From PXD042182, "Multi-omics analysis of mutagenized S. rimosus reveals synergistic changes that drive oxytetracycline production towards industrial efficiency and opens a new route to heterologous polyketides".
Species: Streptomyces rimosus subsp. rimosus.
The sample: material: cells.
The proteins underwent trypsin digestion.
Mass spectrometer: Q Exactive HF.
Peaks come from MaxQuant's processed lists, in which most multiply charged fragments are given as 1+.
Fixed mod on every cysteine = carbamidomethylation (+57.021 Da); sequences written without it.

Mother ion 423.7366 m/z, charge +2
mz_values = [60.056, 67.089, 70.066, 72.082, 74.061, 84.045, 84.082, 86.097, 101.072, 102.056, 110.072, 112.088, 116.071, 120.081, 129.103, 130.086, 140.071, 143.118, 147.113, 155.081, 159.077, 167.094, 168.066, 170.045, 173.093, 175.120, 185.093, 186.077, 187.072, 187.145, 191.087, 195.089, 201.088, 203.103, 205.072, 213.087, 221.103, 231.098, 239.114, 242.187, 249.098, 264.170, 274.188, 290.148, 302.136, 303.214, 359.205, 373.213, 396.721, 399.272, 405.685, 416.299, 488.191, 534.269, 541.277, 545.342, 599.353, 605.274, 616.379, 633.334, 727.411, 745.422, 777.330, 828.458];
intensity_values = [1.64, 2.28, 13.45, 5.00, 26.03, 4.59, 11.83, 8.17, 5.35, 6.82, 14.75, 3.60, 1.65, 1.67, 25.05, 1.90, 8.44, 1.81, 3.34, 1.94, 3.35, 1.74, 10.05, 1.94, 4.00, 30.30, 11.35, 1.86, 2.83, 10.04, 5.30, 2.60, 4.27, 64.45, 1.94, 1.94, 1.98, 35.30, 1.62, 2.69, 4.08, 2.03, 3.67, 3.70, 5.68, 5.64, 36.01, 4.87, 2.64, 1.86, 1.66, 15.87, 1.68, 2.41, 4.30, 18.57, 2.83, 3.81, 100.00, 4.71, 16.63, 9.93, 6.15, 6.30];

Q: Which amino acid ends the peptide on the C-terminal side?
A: R, that is, arginine.

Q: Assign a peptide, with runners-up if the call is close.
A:
1. TEAELKR: 99%

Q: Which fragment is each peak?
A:
74.061: a1
84.045: E-H2O immonium
84.082: K-NH3 immonium
86.097: L/I immonium
102.056: E immonium
112.088: R-NH3 immonium
173.093: int. EA-CO
175.120: y1
201.088: int. EA
203.103: a2
213.087: b2-H2O
231.098: b2
242.187: int. LK
264.170: y4-H2O 2+
302.136: b3
303.214: y2
373.213: y6 2+
399.272: y3-NH3
416.299: y3
545.342: y4
599.353: y5-NH3
616.379: y5
727.411: y6-H2O
745.422: y6

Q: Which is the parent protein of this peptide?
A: Transaldolase (tal2, A0ABY3ZE15), residues 360 to 366.

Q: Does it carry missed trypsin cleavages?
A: 1, on the C-terminal side of K6.